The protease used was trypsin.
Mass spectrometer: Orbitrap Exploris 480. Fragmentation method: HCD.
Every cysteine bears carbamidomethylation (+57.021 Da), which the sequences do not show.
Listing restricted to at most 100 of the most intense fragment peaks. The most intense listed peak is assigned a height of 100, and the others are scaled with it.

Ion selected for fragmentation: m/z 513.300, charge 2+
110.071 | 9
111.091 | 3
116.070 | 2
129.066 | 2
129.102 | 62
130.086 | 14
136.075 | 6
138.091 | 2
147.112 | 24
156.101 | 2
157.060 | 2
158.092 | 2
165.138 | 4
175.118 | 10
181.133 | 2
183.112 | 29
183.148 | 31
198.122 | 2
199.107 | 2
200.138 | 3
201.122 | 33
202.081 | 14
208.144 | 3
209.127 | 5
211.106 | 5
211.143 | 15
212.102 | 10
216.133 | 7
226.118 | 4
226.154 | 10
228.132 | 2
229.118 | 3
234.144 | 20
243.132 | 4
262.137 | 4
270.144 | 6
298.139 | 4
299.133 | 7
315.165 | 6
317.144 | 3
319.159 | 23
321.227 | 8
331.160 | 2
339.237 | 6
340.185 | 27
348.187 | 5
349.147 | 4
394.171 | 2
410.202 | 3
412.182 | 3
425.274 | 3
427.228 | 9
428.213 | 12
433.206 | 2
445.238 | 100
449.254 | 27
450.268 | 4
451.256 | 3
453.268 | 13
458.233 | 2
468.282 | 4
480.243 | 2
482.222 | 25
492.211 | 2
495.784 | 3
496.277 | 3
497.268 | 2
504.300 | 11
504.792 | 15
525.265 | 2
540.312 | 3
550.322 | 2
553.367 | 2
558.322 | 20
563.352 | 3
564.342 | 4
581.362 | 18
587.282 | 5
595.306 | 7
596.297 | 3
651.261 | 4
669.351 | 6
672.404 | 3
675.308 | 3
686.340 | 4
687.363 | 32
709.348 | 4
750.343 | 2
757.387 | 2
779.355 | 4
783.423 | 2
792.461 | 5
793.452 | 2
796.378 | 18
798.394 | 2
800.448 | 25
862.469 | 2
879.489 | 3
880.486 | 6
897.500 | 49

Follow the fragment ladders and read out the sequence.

The precursor appears at m/z 513.300 with charge 2+; its neutral mass is 1024.585 Da.

From a start of water plus a proton (19.018), the y ions read from the C-terminal end:
y1 147.112: +128.094 = K
y2 234.144: +87.032 = S
y3 348.187: +114.043 = N
y4 445.238: +97.051 = P
y5 558.322: +113.084 = L/I
y6 687.363: +129.041 = E
y7 800.448: +113.085 = L/I
y8 897.500: +97.052 = P
MH+ exceeds the last y ion by 128.09, corresponding to K

b ladder, starting at 1.007 for a proton, read from the N-terminus:
b2 226.154: +225.147 = maybe K + P; order not shown
b3 339.237: +113.083 = L/I
b4 468.282: +129.045 = E
b5 581.362: +113.080 = L/I
b7 792.461: +211.099 = maybe N + P; order not shown
b8 879.489: +87.028 = S
MH+ minus water minus the last b ion: 128.09 = K

The peptide assignment is KPIEIPNSK, for which the calculated mass is 1024.592 Da. Caveat: nothing in these steps tells L from I.

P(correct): 0.99
Marked peaks:
| m/z | ion |
|---|---|
| 129.102 | y1-H2O |
| 130.086 | y1-NH3 |
| 147.112 | y1 |
| 183.148 | internal-PI-CO |
| 202.081 | internal-NS |
| 208.144 | b2-H2O |
| 209.127 | b2-NH3 |
| 211.143 | internal-PI |
| 212.102 | internal-PN |
| 216.133 | y2-H2O |
| 226.154 | b2 |
| 234.144 | y2 |
| 243.132 | internal-IE |
| 299.133 | internal-PNS |
| 321.227 | b3-H2O |
| 331.160 | y3-NH3 |
| 339.237 | b3 |
| 340.185 | internal-PIE |
| 348.187 | y3 |
| 427.228 | y4-H2O |
| 428.213 | y4-NH3 |
| 445.238 | y4 |
| 449.254 | y8²⁺ |
| 450.268 | b4-H2O |
| 451.256 | b4-NH3 |
| 453.268 | internal-PIEI |
| 468.282 | b4 |
| 504.300 | parent-H2O²⁺ |
| 504.792 | parent-NH3²⁺ |
| 540.312 | y5-H2O |
| 550.322 | internal-PIEIP |
| 553.367 | a5 |
| 558.322 | y5 |
| 563.352 | b5-H2O |
| 564.342 | b5-NH3 |
| 581.362 | b5 |
| 669.351 | y6-H2O |
| 687.363 | y6 |
| 783.423 | y7-NH3 |
| 792.461 | b7 |
| 800.448 | y7 |
| 862.469 | b8-NH3 |
| 879.489 | b8 |
| 897.500 | y8 |